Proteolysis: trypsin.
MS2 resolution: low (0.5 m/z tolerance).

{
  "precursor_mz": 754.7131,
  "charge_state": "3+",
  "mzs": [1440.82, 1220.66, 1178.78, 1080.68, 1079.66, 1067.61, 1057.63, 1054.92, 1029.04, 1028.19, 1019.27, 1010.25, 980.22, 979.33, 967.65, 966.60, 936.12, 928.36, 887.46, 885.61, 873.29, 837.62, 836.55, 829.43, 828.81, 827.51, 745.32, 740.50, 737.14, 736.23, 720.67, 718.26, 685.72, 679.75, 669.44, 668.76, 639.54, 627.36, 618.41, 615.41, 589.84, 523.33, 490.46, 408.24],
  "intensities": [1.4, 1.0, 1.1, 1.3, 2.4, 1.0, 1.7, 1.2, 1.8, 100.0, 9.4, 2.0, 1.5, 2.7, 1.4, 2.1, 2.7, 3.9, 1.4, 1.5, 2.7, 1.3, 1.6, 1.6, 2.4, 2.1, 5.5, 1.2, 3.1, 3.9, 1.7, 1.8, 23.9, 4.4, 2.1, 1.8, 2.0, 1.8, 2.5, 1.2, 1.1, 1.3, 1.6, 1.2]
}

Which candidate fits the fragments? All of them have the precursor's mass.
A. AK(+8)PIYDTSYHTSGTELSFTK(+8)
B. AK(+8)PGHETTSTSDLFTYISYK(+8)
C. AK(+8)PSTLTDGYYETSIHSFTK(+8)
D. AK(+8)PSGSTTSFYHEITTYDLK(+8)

(C)
Matched b and y ion counts: 4 for A, 6 for B, 16 for C and 4 for D.

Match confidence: very strong
Fragment ions: 827.51 (y7), 928.36 (y8), 1220.66 (y10), 828.81 (y14^2), 936.12 (y16^2), 979.33 (y17^2), 1028.19 (y18^2), 685.72 (y18^3), 1019.27 (y18-H2O^2)